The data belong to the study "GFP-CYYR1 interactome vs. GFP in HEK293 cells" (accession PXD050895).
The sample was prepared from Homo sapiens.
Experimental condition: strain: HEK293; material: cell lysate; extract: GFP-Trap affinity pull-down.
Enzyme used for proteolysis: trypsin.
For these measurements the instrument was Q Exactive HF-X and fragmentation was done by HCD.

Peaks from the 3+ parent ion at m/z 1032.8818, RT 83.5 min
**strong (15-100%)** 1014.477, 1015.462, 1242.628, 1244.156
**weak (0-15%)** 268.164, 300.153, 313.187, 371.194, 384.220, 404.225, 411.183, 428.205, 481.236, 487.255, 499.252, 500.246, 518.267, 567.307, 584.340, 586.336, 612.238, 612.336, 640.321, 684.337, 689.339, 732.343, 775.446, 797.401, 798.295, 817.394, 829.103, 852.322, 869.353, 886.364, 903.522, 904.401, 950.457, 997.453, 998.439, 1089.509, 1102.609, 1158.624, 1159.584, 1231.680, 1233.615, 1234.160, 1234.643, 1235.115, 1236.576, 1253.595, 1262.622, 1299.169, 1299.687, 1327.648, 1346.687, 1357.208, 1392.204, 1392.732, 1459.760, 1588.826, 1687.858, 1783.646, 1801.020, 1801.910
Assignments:
775.446,y6
1231.680,y10
1346.687,y11
1588.826,y13
1801.020,y15
1299.687,y24^2+
1357.208,y25^2+
1392.732,y26^2+
313.187,b3
384.220,b4
499.252,b5
612.336,b6
1234.160,y23-H2O^2+
1234.643,y23-NH3^2+
481.236,b5-H2O
584.340,a6
300.153,int(IAD)
Ranked matches:
  AQIADLPAGSSGN[+0.9840]ILVELDEAQKPYLVQR [0.55]
  AQIADLPAGSSGNILVELDEAQKPYLVQR selected as M+1 [0.10]
A deamidated peptide is hard to tell from a heavier isotope of the unmodified one.
Measured neutral mass: 3095.624 Da